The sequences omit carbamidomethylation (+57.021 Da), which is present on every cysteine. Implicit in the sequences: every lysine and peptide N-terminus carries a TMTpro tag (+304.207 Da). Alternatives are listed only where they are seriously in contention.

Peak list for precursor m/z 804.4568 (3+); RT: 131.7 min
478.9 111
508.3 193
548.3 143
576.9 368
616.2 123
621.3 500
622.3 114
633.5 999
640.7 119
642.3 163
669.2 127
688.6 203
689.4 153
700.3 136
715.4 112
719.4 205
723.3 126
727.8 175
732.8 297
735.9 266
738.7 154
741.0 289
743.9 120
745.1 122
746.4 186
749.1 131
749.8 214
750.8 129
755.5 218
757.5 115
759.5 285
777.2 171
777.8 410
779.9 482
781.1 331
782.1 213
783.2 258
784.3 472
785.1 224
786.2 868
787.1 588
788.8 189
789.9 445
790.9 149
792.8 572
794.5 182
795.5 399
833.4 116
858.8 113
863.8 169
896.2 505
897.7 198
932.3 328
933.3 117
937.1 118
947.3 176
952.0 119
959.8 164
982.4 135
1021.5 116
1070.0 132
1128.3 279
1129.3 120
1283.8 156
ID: GTLLPAVLTLPVPDVPQT[Phospho]PV
How sure: 0.65
Measured neutral mass: 2410.349 Da
Assigned peaks:
478.9 111 ?
508.3 193 ?
548.3 143 a3
576.9 368 ?
616.2 123 ?
621.3 500 y5
622.3 114 ?
633.5 999 b10-H2O^2
640.7 119 ?
642.3 163 b10^2
669.2 127 ?
688.6 203 ?
689.4 153 ?
700.3 136 ?
715.4 112 ?
719.4 205 ?
723.3 126 ?
727.8 175 ?
732.8 297 ?
735.9 266 ?
738.7 154 ?
741.0 289 ?
743.9 120 ?
745.1 122 ?
746.4 186 ?
749.1 131 ?
749.8 214 ?
750.8 129 ?
755.5 218 ?
757.5 115 ?
759.5 285 ?
777.2 171 ?
777.8 410 ?
779.9 482 b13-H2O^2
781.1 331 ?
782.1 213 ?
783.2 258 ?
784.3 472 ?
785.1 224 ?
786.2 868 b5
787.1 588 ?
788.8 189 b13^2
789.9 445 ?
790.9 149 ?
792.8 572 ?
794.5 182 ?
795.5 399 ?
833.4 116 ?
858.8 113 ?
863.8 169 ?
896.2 505 b15^2
897.7 198 ?
932.3 328 y8
933.3 117 ?
937.1 118 ?
947.3 176 ?
952.0 119 ?
959.8 164 ?
982.4 135 ?
1021.5 116 ?
1070.0 132 ?
1128.3 279 y10
1129.3 120 y10 iso1
1283.8 156 b10

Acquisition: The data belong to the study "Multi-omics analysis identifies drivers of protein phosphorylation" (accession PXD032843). This sample is of Mus musculus origin. Conditions of this sample: strain: Collaborative Cross strains (mixed in multiplex); material: kidney; treatment: fasted 6 hours; extract: Fe-NTA phosphopeptide enrichment; multiplexed samples: male and female mice of 58 Collaborative Cross strains plus pooled reference. Proteolysis was carried out with Lys-C. The spectra were recorded with CID fragmentation. The fragment scans are low resolution (about ±0.5 m/z).